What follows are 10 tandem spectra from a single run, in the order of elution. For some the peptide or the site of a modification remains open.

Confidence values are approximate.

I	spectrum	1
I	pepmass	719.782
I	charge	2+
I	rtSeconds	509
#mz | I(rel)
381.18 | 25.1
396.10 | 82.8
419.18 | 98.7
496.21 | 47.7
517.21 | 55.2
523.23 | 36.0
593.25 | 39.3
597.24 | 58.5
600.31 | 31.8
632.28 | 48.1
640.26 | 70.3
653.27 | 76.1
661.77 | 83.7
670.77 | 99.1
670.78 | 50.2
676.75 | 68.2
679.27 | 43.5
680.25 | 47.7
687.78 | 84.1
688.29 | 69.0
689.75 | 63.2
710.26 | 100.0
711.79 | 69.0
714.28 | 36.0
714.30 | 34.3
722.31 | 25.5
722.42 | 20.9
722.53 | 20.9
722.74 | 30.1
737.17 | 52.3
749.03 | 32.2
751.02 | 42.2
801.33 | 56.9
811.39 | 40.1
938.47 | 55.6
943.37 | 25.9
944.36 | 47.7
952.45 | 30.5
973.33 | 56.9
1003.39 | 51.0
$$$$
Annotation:
y3+ +SM[Oxidation]K 381.18
y4+ +D 496.21
b5+ 714.28
b7+ +ND 943.37
precursor-CH4SO++ 687.78
Candidate sequences:
* KEY[Phospho]NVNDDSM[Oxidation]K, fairly high
Mods: phosphorylation on Y3 and oxidation on M10 | Theoretical neutral mass: 1437.5483 Da | Explained intensity: 10% | Bond coverage: 3 of 10

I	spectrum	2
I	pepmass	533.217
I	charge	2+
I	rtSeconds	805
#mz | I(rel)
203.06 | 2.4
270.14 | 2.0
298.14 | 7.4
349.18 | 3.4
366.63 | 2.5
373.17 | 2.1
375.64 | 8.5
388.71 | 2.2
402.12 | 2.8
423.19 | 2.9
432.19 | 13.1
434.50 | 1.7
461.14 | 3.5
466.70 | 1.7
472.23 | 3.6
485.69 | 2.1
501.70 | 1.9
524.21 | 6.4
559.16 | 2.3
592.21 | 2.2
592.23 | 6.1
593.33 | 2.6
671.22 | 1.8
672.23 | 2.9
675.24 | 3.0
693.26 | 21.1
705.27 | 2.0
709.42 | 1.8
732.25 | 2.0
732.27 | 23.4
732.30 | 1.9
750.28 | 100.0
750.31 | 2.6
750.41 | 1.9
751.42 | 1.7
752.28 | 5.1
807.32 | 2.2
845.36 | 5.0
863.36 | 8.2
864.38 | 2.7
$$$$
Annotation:
y3+ +SSR 349.18
y4+ +Y[Phospho] 592.21
y5+ +T 693.26
y6+ +G 750.28
y6++ 375.64
y7+ +L 863.36
y7++ 432.19
b2+ +DS 203.06
b4+ +LG 373.17
y5-H2O+ 675.24
y6-H2O+ 732.27
y6-H2O++ 366.63
y7-H2O+ 845.36
y7-H2O++ 423.19
y8-H2O++ 466.70
b3-H2O+ 298.14
precursor-H2O++ 524.21
Candidate sequences:
* DSLGTY[Phospho]SSR, high
Mods: phosphorylation on Y6 | Theoretical neutral mass: 1064.4176 Da | Explained intensity: 78% | Bond coverage: 5 of 8

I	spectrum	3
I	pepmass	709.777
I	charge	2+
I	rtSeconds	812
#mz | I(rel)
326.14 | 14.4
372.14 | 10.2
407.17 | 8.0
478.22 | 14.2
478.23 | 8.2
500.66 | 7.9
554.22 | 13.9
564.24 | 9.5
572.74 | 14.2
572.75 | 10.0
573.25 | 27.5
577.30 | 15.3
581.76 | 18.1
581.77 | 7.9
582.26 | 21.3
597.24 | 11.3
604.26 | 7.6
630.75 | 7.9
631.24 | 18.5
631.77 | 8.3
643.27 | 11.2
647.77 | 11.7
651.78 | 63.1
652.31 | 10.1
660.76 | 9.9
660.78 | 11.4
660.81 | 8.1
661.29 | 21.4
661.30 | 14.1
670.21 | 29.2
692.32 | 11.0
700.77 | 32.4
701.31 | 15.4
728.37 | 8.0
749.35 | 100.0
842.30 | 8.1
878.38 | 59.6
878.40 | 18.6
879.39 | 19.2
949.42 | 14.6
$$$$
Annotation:
y4+ 478.23
y5+ +V 577.30
y6+ +D 692.32
y7+ +G 749.35
y8+ +E 878.38
y9+ +A 949.42
y12++ +SS[Phospho]G 630.75
b7+ 670.21
y12-H3PO4++ 581.76
precursor-H3PO4++ 660.78
precursor-H2O++ 700.77
y12-H3PO4++ isotope 582.26
Candidate sequences:
* SASS[Phospho]GAEGDVSSER, low
* SAS[Phospho]SGAEGDVSSER, very low

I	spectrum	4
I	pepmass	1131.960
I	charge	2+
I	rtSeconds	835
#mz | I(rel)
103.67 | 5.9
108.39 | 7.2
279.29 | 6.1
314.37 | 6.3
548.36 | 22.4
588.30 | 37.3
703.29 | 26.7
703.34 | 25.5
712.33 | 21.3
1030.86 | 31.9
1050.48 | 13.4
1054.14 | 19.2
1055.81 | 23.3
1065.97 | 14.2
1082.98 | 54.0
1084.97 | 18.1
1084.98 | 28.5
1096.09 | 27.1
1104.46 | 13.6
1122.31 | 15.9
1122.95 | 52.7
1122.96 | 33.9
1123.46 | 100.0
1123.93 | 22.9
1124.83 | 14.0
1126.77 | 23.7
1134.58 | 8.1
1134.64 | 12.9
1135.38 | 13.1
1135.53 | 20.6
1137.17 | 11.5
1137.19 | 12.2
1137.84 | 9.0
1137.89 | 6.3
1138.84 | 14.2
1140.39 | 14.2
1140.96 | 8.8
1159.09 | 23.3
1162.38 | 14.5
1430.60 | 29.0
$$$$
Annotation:
y5+ 588.30
y6+ +D 703.34
y9+ +PSY 1050.48
precursor-H3PO4++ 1082.98
precursor-H2O++ 1122.95
precursor-NH3++ 1123.46
Candidate sequences:
* ESDKEDGRES[Phospho]PSYDTPSQR, low
* ES[Phospho]DKEDGRESPSYDTPSQR, very low

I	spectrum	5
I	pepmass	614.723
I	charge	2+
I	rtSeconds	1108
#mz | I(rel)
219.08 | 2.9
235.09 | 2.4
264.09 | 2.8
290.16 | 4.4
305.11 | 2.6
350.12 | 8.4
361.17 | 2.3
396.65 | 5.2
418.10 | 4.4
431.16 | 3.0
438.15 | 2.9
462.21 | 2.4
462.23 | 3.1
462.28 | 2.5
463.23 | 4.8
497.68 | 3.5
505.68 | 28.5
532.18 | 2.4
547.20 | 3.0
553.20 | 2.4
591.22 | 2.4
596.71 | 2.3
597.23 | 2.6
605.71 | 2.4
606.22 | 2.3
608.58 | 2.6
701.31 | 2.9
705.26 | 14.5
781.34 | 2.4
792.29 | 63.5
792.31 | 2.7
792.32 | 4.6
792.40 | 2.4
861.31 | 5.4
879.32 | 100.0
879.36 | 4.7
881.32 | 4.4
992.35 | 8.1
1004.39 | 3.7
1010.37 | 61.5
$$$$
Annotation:
y4+ 462.23
y5+ +Y[Phospho] 705.26
y6+ +S 792.29
y6++ 396.65
y7+ +S 879.32
y8+ +M 1010.37
y8++ 505.68
b2+ +SM 219.08
b3+ +M 350.12
y7-H2O+ 861.31
y7-H2O++ 431.16
y8-H2O+ 992.35
precursor-H2O++ 605.71
precursor-NH3++ 606.22
int(SSY[Phospho]) 418.10
Candidate sequences:
* SMMSSY[Phospho]TADR, high
Mods: phosphorylation on Y6 | Theoretical neutral mass: 1227.4301 Da | Explained intensity: 80% | Bond coverage: 5 of 9

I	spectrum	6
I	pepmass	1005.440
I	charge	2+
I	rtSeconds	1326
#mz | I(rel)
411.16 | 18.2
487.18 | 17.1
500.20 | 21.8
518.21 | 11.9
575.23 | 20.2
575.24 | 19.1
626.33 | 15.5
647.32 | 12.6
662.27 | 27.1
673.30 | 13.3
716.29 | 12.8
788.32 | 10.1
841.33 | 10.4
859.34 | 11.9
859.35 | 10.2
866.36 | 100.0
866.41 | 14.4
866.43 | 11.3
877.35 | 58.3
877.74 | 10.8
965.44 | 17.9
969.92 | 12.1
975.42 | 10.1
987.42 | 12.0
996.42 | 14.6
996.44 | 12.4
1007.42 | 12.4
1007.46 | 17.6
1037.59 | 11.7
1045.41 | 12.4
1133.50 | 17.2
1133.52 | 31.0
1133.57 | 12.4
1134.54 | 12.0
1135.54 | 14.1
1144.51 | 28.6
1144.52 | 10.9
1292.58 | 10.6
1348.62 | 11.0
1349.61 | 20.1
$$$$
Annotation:
y3+ +S[Phospho]PK 411.16
y8+ 866.36
y9+ +V 965.44
y11+ +PA 1133.52
y14+ +GSA 1348.62
y20++ 969.92
b5+ 518.21
b6+ +G 575.23
b7+ +S 662.27
b10+ +GSA 877.35
b13+ +PAV 1144.51
b5-H2O+ 500.20
b9-H2O+ 788.32
b10-H2O+ 859.35
precursor-H2O++ 996.44
Candidate sequences:
* AETSEGSGSAPAVPEASAS[Phospho]PK, medium
* AETSEGSGSAPAVPEAS[Phospho]ASPK, very low

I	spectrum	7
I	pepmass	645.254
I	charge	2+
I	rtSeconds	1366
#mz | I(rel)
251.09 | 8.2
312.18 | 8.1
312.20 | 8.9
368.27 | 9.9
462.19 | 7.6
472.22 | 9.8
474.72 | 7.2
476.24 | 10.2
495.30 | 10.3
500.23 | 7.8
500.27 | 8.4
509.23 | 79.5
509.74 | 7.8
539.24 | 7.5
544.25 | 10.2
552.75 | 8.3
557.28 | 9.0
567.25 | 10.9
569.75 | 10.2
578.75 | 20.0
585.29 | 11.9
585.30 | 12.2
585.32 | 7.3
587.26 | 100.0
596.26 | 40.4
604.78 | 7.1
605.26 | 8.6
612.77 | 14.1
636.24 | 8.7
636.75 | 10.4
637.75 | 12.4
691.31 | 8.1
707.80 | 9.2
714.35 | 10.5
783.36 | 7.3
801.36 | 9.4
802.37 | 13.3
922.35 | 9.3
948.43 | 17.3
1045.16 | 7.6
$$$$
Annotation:
y2+ +HR 312.18
y3+ +C[Carbamidomethyl] 472.22
y4+ +L 585.29
y5+ +E 714.35
y6+ +S 801.36
y7+ +F 948.43
y7++ 474.72
y6-H2O+ 783.36
y8-H3PO4++ 509.23
y9-H3PO4++ 552.75
precursor-H3PO4++ 596.26
precursor-H2O++ 636.24
precursor-NH3++ 636.75
Candidate sequences:
* SSS[Phospho]FSELC[Carbamidomethyl]HR, fairly high
Mods: phosphorylation on S3 and carbamidomethylation on C8 | Theoretical neutral mass: 1288.4908 Da | Explained intensity: 39% | Bond coverage: 6 of 9

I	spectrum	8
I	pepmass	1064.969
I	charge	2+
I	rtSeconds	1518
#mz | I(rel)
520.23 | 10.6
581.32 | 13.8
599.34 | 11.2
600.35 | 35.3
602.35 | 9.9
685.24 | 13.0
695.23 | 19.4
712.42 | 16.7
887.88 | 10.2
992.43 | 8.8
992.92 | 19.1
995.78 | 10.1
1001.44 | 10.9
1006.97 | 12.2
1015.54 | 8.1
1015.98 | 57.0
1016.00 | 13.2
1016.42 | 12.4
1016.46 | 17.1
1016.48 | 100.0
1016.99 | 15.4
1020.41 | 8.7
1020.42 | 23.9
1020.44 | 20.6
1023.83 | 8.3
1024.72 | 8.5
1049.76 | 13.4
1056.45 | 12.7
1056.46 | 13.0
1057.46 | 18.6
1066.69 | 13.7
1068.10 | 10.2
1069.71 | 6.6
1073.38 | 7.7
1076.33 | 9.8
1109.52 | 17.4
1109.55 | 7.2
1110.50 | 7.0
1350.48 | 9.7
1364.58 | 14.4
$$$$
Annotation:
y5+ 520.23
y10+ 1020.42
b5+ 599.34
b6+ +L 712.42
b9+ +S[Phospho]TE 1109.52
b5-H2O+ 581.32
precursor-H3PO4++ 1015.98
precursor-NH3++ 1056.46
Candidate sequences:
* KLEEVLS[Phospho]TEGAEENGNSDK, low
* KLEEVLST[Phospho]EGAEENGNSDK, very low

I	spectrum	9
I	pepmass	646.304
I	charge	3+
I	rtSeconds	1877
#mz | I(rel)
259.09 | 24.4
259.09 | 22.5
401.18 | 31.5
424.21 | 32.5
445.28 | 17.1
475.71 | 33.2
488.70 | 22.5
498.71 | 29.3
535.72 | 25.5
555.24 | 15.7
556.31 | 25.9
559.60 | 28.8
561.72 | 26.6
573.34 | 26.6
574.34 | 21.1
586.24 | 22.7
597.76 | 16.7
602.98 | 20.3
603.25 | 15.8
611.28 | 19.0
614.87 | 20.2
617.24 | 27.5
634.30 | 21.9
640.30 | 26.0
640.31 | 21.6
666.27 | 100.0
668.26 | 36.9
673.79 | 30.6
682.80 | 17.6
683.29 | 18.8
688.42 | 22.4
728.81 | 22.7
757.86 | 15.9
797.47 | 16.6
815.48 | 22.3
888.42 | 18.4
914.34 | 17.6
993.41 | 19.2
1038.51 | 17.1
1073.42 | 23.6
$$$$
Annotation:
y4+ 445.28
y5+ +Q 573.34
y7+ +EL 815.48
y12++ 757.86
b5+ 666.27
b8+ +PTE 993.41
b9++ +E 561.72
b11++ +EL 682.80
y5-NH3+ 556.31
y7-H2O+ 797.47
b10-H2O++ 617.24
b11-H2O++ 673.79
precursor-H2O+++ 640.30
b11++ isotope 683.29
Candidate sequences:
* HATIY[Phospho]PTEEELQAVQK, fairly high
Mods: phosphorylation on Y5 | Theoretical neutral mass: 1935.8979 Da | Explained intensity: 39% | Bond coverage: 6 of 15

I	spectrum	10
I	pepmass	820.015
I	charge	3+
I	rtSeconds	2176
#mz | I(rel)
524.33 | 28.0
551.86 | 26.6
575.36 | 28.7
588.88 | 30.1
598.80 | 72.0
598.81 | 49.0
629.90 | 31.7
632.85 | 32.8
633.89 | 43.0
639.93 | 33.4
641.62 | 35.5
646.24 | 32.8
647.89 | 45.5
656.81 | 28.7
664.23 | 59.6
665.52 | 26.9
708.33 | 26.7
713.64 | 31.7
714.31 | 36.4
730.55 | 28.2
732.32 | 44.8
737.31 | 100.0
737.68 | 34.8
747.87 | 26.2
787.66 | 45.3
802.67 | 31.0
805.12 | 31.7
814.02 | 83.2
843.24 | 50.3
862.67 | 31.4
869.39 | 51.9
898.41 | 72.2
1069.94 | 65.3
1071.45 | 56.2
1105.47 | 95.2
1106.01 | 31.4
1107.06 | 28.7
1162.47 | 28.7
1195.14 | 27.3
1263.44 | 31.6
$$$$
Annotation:
y14++ 747.87
y15++ +Y[Phospho] 869.39
y18++ +TY[Phospho]G 1069.94
y19++ +A 1105.47
y19+++ 737.31
b5+ 664.23
b10+ 1263.44
b5-H2O+ 646.24
precursor-H2O+++ 814.02
Candidate sequences:
* TFATY[Phospho]GY[Phospho]ALDPSLDNHQVSAK, fairly high
Mods: phosphorylation on Y5 and phosphorylation on Y7 | Theoretical neutral mass: 2457.0291 Da | Explained intensity: 32% | Bond coverage: 6 of 20

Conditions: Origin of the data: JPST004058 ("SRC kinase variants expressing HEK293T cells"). In terms of species, the sample is from Homo sapiens. HEK293T cells expressing GFP-fused SRC kinase domain variants were compared with GFP-only control cells. Phosphopeptides were enriched and analysed by phosphoproteomics to study the effects of the variants. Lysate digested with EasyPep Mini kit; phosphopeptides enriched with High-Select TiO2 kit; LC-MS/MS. Conditions of this sample: strain: HEK293T; material: cell lysate; extract: TiO2 phosphopeptide enrichment. The digestion used trypsin.